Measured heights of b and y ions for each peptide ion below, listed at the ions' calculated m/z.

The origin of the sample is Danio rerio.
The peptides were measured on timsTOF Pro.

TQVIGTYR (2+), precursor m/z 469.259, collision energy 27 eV
329.182 | 999 "b3"
338.182 | 370 "y2"
439.230 | 305 "y3"
496.251 | 833 "y4"
609.336 | 509 "y5"
708.404 | 638 "y6"
836.462 | 407 "y7"

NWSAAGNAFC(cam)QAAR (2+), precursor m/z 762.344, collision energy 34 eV
246.156 | 422 "y2"
301.130 | 733 "b2"
317.193 | 742 "y3"
388.162 | 302 "b3"
445.252 | 302 "y4"
459.199 | 330 "b4"
530.236 | 431 "b5"
587.257 | 522 "b6"
605.282 | 999 "y5"
701.300 | 348 "b7"
752.351 | 669 "y6"
772.337 | 440 "b8"
823.388 | 522 "y7"
919.406 | 119 "b9"
937.431 | 467 "y8"
994.452 | 760 "y9"
1065.489 | 449 "y10"
1136.527 | 550 "y11"
1207.495 | 486 "b11"
1223.559 | 202 "y12"

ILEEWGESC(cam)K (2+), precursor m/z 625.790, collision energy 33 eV
227.175 | 517 "b2"
307.143 | 93 "y2"
356.218 | 347 "b3"
394.175 | 999 "y3"
485.261 | 356 "b4"
523.218 | 229 "y4"
580.240 | 483 "y5"
671.340 | 102 "b5"
728.361 | 288 "b6"
766.319 | 855 "y6"
857.404 | 76 "b7"
895.361 | 457 "y7"
1024.404 | 474 "y8"
1137.488 | 203 "y9"

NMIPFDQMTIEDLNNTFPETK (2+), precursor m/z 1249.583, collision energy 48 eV
246.091 | 277 "b2"
248.160 | 425 "y2"
359.175 | 507 "b3"
377.203 | 108 "y3"
456.228 | 51 "b4"
474.256 | 999 "y4"
603.296 | 195 "b5"
621.324 | 149 "y5"
718.323 | 113 "b6"
722.372 | 113 "y6"
836.415 | 302 "y7"
846.381 | 133 "b7"
950.458 | 215 "y8"
977.422 | 46 "b8"
1078.470 | 225 "b9"
1178.569 | 46 "y10"

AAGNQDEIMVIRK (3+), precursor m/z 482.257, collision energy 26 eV
416.298 | 282 "y3"
502.284 | 467 "y8++"
515.366 | 999 "y4"
557.231 | 109 "b6"
566.313 | 576 "y9++"
646.407 | 912 "y5"
651.845 | 510 "y11++"
686.274 | 239 "b7"
759.491 | 217 "y6"

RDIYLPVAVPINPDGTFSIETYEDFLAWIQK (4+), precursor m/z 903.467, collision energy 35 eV
272.135 | 175 "b2"
275.171 | 324 "y2"
331.187 | 155 "b5++"
379.713 | 770 "b6++"
379.732 | 297 "y6++"
385.219 | 344 "b3"
388.255 | 695 "y3"
429.248 | 614 "b7++"
464.766 | 999 "b8++"
514.300 | 506 "b9++"
548.283 | 128 "b4"
562.827 | 317 "b10++"
574.335 | 587 "y4"
619.369 | 162 "b11++"
645.372 | 317 "y5"
656.832 | 290 "y10++"
661.367 | 479 "b5"
676.390 | 317 "b12++"
707.356 | 358 "y11++"
758.456 | 364 "y6"
857.488 | 169 "b7"
905.524 | 67 "y7"
928.525 | 338 "b8"
978.515 | 310 "b18++"
1020.551 | 223 "y8"
1024.504 | 95 "y17++"
1027.594 | 149 "b9"
1035.057 | 128 "b19++"
1099.578 | 182 "b20++"
1130.544 | 972 "y19++"
1149.594 | 67 "y9"
1150.102 | 338 "b21++"
1187.566 | 297 "y20++"
1231.634 | 209 "b22++"
1237.730 | 61 "b11"
1244.108 | 155 "y21++"
1292.634 | 297 "y22++"
1312.657 | 61 "y10"
1377.687 | 81 "y24++"

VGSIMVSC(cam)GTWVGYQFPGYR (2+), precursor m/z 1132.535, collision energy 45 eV
357.213 | 424 "b4"
488.254 | 958 "b5"
492.257 | 999 "y4"
639.325 | 274 "y5"
674.354 | 397 "b7"
767.383 | 821 "y6"
834.385 | 329 "b8"
930.447 | 725 "y7"
987.468 | 356 "y8"

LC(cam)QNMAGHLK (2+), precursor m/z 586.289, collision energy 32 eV
260.197 | 348 "y2"
274.122 | 447 "b2"
397.256 | 553 "y3"
402.181 | 431 "b3"
454.277 | 681 "y4"
516.224 | 477 "b4"
525.314 | 999 "y5"
647.264 | 325 "b5"
656.355 | 333 "y6"
770.398 | 492 "y7"
775.323 | 340 "b7"
898.456 | 515 "y8"
912.381 | 227 "b8"
1025.466 | 363 "b9"
1058.487 | 68 "y9"

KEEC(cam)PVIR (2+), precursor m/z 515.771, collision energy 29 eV
258.145 | 262 "b2"
288.203 | 262 "y2"
387.187 | 152 "b3"
387.271 | 158 "y3"
484.324 | 655 "y4"
547.218 | 152 "b4"
644.355 | 682 "y5"
743.339 | 262 "b6"
773.397 | 999 "y6"
856.423 | 152 "b7"
902.440 | 386 "y7"

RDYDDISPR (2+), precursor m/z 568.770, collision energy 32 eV
272.135 | 500 "b2"
272.172 | 743 "y2"
359.204 | 534 "y3"
435.199 | 325 "b3"
472.288 | 999 "y4"
550.226 | 662 "b4"
587.315 | 651 "y5"
665.253 | 639 "b5"
702.342 | 290 "y6"
778.337 | 232 "b6"
865.369 | 349 "b7"
865.405 | 151 "y7"
962.421 | 279 "b8"
980.432 | 290 "y8"

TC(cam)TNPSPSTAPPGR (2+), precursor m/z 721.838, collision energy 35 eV
262.086 | 689 "b2"
363.133 | 394 "b3"
426.246 | 999 "y4"
477.176 | 366 "b4"
497.283 | 520 "y5"
598.331 | 338 "y6"
661.261 | 127 "b6"
782.416 | 788 "y8"
845.346 | 310 "b8"
869.448 | 774 "y9"
946.393 | 506 "b9"
966.500 | 295 "y10"
1017.431 | 689 "b10"
1181.591 | 127 "y12"